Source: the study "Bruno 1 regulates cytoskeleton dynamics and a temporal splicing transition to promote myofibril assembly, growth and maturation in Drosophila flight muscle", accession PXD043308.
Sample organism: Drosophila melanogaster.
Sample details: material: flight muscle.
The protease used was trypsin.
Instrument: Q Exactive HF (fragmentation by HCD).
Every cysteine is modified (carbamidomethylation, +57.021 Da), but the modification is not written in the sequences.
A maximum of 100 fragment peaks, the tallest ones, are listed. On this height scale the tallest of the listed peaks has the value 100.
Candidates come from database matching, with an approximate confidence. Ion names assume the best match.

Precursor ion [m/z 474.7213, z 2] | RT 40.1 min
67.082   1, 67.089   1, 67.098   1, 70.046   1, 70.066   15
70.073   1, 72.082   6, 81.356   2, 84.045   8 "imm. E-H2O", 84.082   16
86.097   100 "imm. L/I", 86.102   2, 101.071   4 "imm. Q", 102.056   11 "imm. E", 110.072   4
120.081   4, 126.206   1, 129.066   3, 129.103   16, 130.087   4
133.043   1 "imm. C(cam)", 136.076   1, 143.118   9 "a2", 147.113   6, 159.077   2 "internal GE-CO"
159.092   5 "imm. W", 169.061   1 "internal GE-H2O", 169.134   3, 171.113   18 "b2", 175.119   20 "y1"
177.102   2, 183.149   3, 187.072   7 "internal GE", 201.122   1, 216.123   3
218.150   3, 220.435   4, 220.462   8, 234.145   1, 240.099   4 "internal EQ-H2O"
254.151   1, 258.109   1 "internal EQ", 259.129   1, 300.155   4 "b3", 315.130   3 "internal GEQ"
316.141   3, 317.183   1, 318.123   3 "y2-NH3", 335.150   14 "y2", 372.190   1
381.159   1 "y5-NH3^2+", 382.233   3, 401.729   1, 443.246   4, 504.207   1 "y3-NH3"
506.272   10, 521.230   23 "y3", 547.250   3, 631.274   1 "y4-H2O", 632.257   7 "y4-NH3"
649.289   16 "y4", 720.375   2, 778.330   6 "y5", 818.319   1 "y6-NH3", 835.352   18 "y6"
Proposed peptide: LGEQWCR
Estimated confidence: very strong
Modifications: only the fixed ones
Elemental formula: C40H61N13O12S
Share of listed intensity explained: 67%
Observed mass: 947.428 Da
Stretches of unproven order: none